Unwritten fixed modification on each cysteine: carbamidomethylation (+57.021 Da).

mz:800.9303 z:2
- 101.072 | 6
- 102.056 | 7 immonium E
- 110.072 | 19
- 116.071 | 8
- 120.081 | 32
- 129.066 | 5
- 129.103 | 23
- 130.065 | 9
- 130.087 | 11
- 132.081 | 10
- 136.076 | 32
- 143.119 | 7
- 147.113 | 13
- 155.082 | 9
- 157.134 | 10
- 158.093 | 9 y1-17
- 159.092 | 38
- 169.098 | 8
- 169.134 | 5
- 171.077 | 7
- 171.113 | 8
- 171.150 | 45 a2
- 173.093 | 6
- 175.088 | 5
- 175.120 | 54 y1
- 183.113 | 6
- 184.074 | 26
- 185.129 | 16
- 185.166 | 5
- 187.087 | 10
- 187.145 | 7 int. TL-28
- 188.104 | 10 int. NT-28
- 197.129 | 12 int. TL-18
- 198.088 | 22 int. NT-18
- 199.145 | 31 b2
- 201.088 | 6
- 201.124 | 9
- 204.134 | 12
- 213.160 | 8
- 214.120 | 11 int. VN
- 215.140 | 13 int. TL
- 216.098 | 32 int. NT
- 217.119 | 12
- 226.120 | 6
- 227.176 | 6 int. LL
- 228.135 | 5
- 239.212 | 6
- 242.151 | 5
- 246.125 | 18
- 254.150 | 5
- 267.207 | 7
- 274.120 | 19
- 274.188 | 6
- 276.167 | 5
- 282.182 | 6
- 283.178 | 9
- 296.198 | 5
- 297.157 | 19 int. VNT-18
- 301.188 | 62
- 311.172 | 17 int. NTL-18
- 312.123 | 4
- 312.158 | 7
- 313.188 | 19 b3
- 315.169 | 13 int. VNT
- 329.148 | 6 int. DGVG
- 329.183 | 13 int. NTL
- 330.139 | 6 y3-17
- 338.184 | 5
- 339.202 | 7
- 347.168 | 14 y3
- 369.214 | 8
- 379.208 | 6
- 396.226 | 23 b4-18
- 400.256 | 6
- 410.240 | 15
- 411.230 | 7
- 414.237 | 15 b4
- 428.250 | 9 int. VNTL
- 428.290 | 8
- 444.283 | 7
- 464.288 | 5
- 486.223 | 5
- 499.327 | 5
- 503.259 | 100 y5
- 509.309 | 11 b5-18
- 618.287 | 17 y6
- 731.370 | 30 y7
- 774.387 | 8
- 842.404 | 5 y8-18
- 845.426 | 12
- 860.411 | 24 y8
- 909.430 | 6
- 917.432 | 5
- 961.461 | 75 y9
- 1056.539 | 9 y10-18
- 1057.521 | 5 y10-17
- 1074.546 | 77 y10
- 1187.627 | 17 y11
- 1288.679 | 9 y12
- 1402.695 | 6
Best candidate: VVNTLLTELDGVGDR [0.99]
Modifications: none
Bond coverage: 11 of 14
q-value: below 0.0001
Protein match: Peroxisomal ATPase PEX1 (NCU01809, Q1K540)
Organism: Neurospora crassa
Precursor neutral mass: 1599.846 Da
Order not shown by the fragments: G11-V12, G13-D14

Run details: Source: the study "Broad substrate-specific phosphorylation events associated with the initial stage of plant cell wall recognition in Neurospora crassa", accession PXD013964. The biological material was derived from Neurospora crassa. Sample details: strain: FGSC 2489; genotype: wild type; medium: Vogel's salts, pre-grown on 2% sucrose; treatment: D-xylose; dose: 2 mM; time: 2 minute. Digestion protease: trypsin. The mass spectrometer used for acquisition was Q Exactive.